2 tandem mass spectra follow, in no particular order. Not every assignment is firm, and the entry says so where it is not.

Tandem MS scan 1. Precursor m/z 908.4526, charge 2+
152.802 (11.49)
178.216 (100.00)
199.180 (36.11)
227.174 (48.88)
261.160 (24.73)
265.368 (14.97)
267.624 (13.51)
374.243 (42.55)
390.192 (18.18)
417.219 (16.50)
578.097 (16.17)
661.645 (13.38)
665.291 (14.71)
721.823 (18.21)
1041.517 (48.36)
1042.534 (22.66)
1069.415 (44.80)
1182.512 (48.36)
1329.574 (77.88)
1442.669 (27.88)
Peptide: ILFIFIDSDHTD[Dehydrated]NQR - speculative / ILFIFID[Dehydrated]SDHTDNQR - speculative / ILFIFIDSD[Dehydrated]HTDNQR - speculative / ILFIFIDSDHT[Dehydrated]DNQR - speculative
Matched peaks (first sequence):
417.219 y3
1069.415 y9
1182.512 y10
1329.574 y11
665.291 y11++
1442.669 y12
721.823 y12++
227.174 b2
374.243 b3
199.180 a2
261.160 int(LF)

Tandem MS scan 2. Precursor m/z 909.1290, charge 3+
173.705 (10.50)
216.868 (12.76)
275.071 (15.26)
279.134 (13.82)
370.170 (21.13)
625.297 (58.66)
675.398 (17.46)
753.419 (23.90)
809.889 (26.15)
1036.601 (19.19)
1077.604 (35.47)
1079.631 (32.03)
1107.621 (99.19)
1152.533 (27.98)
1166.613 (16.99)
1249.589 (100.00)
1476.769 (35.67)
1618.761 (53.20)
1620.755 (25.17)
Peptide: RKPADLQNLAPGTNPPFMTFD[Dehydrated]GEVK - speculative / RKPADLQNLAPGTNPPFMT[Dehydrated]FDGEVK - speculative
Matched peaks (first sequence):
1152.533 y10
1249.589 y11
625.297 y11++
1618.761 y15
809.889 y15++
1036.601 b9
1107.621 b10
1476.769 b14
1079.631 a10
370.170 int(PGTN)

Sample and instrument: Species sampled: Homo sapiens. The sample: material: retinal pigment epithelium, organelle-enriched fraction; clinical group: no AMD (Minnesota Grading System stage 1). Protein cleavage by trypsin. Note that the instrument was Orbitrap Fusion Lumos.